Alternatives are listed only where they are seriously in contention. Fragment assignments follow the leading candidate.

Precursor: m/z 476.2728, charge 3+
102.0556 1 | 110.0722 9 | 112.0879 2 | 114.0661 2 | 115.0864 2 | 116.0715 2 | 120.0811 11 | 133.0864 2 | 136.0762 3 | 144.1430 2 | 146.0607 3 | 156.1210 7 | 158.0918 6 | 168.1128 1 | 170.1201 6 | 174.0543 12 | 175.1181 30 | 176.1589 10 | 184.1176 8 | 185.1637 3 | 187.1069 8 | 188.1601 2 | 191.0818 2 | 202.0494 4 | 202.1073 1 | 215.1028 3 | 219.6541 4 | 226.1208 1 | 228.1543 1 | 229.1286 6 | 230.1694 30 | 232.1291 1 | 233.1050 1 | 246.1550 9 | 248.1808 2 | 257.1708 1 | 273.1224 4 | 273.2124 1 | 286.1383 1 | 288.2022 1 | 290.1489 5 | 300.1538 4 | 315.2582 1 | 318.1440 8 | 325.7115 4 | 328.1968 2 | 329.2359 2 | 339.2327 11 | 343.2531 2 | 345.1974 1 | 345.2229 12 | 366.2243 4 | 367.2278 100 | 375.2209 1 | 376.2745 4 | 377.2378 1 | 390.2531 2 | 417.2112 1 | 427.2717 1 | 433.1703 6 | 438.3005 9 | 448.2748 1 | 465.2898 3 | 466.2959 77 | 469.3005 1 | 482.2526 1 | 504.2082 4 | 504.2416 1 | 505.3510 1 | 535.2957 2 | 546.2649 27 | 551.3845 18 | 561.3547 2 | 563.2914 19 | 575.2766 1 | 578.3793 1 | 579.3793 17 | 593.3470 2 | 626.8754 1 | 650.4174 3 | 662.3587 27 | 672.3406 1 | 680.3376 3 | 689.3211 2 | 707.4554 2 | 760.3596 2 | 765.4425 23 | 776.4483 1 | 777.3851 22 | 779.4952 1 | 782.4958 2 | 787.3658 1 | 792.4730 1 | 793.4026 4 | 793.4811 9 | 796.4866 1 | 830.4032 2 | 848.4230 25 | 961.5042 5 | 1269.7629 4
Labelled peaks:
175.1181,y1
246.1550,y2
345.2229,y3
563.2914,y4
662.3587,y5
777.3851,y6
848.4230,y7
961.5042,y8
367.2278,b1
184.1176,b1^2+
466.2959,b2
579.3793,b3
650.4174,b4
325.7115,b4^2+
765.4425,b5
158.0918,y1-NH3
229.1286,y2-NH3
328.1968,y3-NH3
546.2649,y4-NH3
760.3596,y6-NH3
339.2327,a1
438.3005,a2
551.3845,a3
187.1069,internal DV-CO
215.1028,internal DV
286.1383,internal ADV
290.1489,internal VW(diox)-CO
300.1538,internal LAD
318.1440,internal VW(diox)
417.2112,internal VW(diox)V
433.1703,internal DVW(diox)
504.2082,internal ADVW(diox)
110.0722,H immonium
112.0879,R-NH3 immonium
230.1694,tag ion
Candidate: (tmt)-HVLADVW(diox)VAR
Probability correct: 90%
Mods: a TMT 6/10/11-plex tag on the N-terminus and dioxidation on W7 | Elemental formula: C62[13C]4H104N17[15N]O17 | Calculated mass: 1425.7931 Da | Precursor error: +2.4 ppm | Organism: Nematostella vectensis | Observed mass: 1425.797 Da

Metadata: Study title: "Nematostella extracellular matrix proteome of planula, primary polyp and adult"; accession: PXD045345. Organism of origin: Nematostella vectensis. Sample conditions: material: decellularized mesoglea (extracellular matrix). The proteins were cleaved with trypsin. Data were collected on Q Exactive.